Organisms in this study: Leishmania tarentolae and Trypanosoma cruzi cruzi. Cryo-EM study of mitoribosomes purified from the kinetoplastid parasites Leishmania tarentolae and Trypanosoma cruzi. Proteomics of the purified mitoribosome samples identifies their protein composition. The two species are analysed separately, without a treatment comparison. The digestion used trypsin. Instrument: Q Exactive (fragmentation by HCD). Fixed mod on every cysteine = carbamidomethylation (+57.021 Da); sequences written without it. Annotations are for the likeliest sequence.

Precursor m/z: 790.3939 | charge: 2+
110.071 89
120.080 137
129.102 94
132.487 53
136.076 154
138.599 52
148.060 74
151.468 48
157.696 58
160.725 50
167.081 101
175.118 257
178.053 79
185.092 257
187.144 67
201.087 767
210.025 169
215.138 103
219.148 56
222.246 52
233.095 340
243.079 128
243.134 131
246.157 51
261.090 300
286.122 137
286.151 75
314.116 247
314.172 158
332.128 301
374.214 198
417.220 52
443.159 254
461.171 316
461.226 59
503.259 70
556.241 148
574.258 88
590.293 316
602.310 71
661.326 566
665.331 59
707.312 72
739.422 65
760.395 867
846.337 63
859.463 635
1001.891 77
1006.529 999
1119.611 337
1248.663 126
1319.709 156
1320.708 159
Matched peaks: Imm-F 120.080, y1 175.118, internal AE 201.087, internal EI-CO 215.138, a2 233.095, b2-H2O 243.079, internal EI 243.134, b2 261.090, y2-NH3 286.151, b3-H2O 314.116, internal AEI 314.172, b3 332.128, y3 374.214, b4-H2O 443.159, b4 461.171, y4 503.259, b5-H2O 556.241, b5 574.258, y5 590.293, y6 661.326, y7 760.395, y8 859.463, y9 1006.529, y10 1119.611, y11 1248.663, y12 1319.709, y12 iso1 1320.708
Best hit: EMAEIFVVASEAQR [99%]
Calculated monoisotopic mass: 1578.7712 Da
Precursor error: +1.3 ppm
Matched intensity: 79%
Backbone bonds with an ion: 11 of 13
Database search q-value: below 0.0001
Protein: Rhodanese domain-containing protein (LtaPh_0400500, A0A640K8H9)
Location: 186-199
Measured neutral mass: 1578.773 Da